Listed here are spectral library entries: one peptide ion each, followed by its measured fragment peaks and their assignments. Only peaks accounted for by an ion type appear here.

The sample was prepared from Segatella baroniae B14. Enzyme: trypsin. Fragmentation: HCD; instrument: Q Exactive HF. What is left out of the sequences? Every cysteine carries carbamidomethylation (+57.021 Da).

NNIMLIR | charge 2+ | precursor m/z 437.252
#1 86.097 100 (imm(L/I))
#2 87.056 25 (a1)
#3 104.053 42 (imm(M))
#4 175.119 38 (y1)
#5 212.066 26 (b2-NH3)
#6 229.093 47 (b2)
#7 245.131 8 (int. IM)
#8 271.176 10 (y2-NH3)
#9 288.202 20 (y2)
#10 325.152 9 (b3-NH3)
#11 342.178 9 (b3)
#12 401.286 50 (y3)
#13 532.327 85 (y4)
#14 645.411 29 (y5)
Probability: 0.99

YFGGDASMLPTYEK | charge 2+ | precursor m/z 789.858
#1 120.081 43 (imm(F))
#2 129.102 17 (y1-H2O)
#3 136.076 97 (imm(Y))
#4 147.113 14 (y1)
#5 283.143 87 (a2)
#6 311.138 18 (b2)
#7 439.218 9 (y3)
#8 491.211 13 (int. PTYE)
#9 619.310 10 (y5-H2O)
#10 637.318 100 (y5)
#11 750.403 20 (y6)
#12 881.446 11 (y7)
#13 968.474 23 (y8)
#14 1039.512 14 (y9)
#15 1268.579 46 (y12)
Probability: 0.99

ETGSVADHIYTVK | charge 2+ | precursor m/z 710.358
#1 129.102 35 (y1-H2O)
#2 130.086 31 (y1-NH3)
#3 136.076 21 (imm(Y))
#4 147.113 55 (y1)
#5 203.103 23 (a2)
#6 213.087 23 (b2-H2O)
#7 231.097 15 (b2)
#8 246.181 24 (y2)
#9 347.229 26 (y3)
#10 357.140 38 (b4-H2O)
#11 456.208 17 (b5-H2O)
#12 473.753 15 (y8²⁺)
#13 510.293 47 (y4)
#14 595.314 29 (y11²⁺)
#15 645.837 22 (y12²⁺)
#16 701.352 61 (prec-H2O²⁺)
#17 760.435 38 (y6)
#18 779.332 20 (b8-H2O)
#19 875.461 40 (y7)
#20 892.413 18 (b9-H2O)
#21 946.499 100 (y8)
#22 1045.567 28 (y9)
#23 1055.476 15 (b10-H2O)
#24 1156.528 19 (b11-H2O)
#25 1189.622 43 (y11)
Probability: 0.99

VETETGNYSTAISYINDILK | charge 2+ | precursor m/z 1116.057
#1 201.124 15 (a2)
#2 213.087 11 (int. ET-H2O)
#3 229.118 28 (b2)
#4 231.098 17 (int. ET)
#5 260.197 11 (y2)
#6 273.120 7 (int. TGN)
#7 312.155 11 (b3-H2O)
#8 314.134 10 (int. TET-H2O)
#9 330.166 12 (b3)
#10 332.145 8 (int. TET)
#11 343.162 16 (int. IND)
#12 373.281 8 (y3)
#13 441.200 9 (b4-H2O)
#14 488.308 10 (y4)
#15 542.248 6 (b5-H2O)
#16 602.352 33 (y5)
#17 714.294 9 (b7-NH3)
#18 715.435 27 (y6)
#19 731.319 9 (b7)
#20 876.377 8 (b8-H2O)
#21 877.365 9 (b8-NH3)
#22 878.506 25 (y7)
#23 894.383 14 (b8)
#24 965.533 100 (y8)
#25 1078.613 50 (y9)
#26 1149.654 41 (y10)
#27 1250.701 47 (y11)
#28 1337.731 96 (y12)
#29 1500.797 38 (y13)
#30 1614.842 17 (y14)
#31 1671.859 38 (y15)
#32 1772.916 24 (y16)
Probability: 0.99

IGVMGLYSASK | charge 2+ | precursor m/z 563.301
#1 84.081 9 (imm(K-NH3))
#2 86.097 100 (imm(L/I))
#3 104.053 11 (imm(M))
#4 129.102 14 (y1-H2O)
#5 136.076 8 (imm(Y))
#6 143.118 9 (a2)
#7 147.113 6 (y1)
#8 171.112 52 (b2)
#9 189.069 4 (int. MG)
#10 203.121 15 (int. VM-CO)
#11 216.134 4 (y2-H2O)
#12 231.116 4 (int. VM)
#13 234.144 17 (y2)
#14 270.181 45 (b3)
#15 288.137 5 (int. GVM)
#16 302.152 10 (int. MGL)
#17 305.182 15 (y3)
#18 334.176 4 (int. GLY)
#19 345.159 4 (int. GVMG)
#20 392.213 34 (y4)
#21 430.249 5 (a5)
#22 458.242 4 (b5)
#23 537.268 3 (y5-H2O)
#24 555.276 33 (y5)
#25 668.360 13 (y6)
#26 707.372 4 (y7-H2O)
#27 725.382 86 (y7)
#28 838.413 5 (y8-H2O)
#29 856.422 75 (y8)
#30 955.490 11 (y9)
#31 1012.511 44 (y10)
Probability: 0.99

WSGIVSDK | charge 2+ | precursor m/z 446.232
#1 72.081 18 (imm(V))
#2 84.081 17 (imm(K-NH3))
#3 86.097 45 (imm(L/I))
#4 129.102 25 (y1-H2O)
#5 130.086 18 (y1-NH3)
#6 147.113 49 (y1)
#7 159.092 100 (imm(W))
#8 246.123 5 (a2)
#9 258.145 11 (int. SGI)
#10 262.139 14 (y2)
#11 274.119 5 (b2)
#12 349.171 43 (y3)
#13 437.717 10 (prec-NH3²⁺)
#14 448.238 25 (y4)
#15 561.325 5 (y5)
#16 618.345 21 (y6)
#17 705.378 30 (y7)
Probability: 0.99